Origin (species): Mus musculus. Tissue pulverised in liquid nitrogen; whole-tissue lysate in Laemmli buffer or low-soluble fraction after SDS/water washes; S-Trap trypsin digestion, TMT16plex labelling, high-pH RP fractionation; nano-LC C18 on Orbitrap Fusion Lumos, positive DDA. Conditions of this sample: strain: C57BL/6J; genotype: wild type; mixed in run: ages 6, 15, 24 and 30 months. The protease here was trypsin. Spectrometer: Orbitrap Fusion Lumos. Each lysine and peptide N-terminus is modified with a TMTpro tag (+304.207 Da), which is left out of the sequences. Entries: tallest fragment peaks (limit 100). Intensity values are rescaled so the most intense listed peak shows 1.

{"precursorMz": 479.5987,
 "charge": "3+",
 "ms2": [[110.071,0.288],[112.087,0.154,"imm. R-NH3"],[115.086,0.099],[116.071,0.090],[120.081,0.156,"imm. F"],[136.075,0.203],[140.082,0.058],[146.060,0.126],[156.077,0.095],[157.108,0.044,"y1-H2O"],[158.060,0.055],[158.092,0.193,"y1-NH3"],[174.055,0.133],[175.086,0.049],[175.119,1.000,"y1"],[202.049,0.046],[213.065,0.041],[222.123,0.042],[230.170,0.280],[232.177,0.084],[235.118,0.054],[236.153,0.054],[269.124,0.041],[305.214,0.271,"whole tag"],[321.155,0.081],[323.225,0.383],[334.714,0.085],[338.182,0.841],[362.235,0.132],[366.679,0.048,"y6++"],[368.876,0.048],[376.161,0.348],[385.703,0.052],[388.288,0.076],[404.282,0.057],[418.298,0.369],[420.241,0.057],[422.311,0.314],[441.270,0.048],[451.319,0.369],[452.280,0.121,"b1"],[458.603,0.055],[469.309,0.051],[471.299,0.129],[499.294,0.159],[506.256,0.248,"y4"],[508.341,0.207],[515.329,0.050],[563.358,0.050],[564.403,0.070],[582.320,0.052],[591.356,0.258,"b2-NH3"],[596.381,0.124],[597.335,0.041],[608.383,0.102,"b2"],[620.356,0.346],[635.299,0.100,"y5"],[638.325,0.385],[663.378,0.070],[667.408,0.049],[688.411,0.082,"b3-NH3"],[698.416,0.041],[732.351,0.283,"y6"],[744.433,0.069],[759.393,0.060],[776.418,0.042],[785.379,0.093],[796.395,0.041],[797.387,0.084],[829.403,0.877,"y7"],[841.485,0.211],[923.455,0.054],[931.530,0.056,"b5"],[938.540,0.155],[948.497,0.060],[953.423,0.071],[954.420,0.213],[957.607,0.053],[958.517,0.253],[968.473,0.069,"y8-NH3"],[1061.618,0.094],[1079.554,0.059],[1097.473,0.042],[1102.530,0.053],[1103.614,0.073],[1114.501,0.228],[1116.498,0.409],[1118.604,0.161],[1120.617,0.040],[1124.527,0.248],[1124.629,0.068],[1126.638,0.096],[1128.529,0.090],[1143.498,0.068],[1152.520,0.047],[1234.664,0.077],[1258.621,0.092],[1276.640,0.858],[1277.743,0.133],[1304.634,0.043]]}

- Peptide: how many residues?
  Residue count: 9.

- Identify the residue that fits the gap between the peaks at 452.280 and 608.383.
  Here the gap is 156.103, a match for arginine (R) with its residue mass of 156.101.

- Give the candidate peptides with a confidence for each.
  1) FRPPETTER (confidence 99%)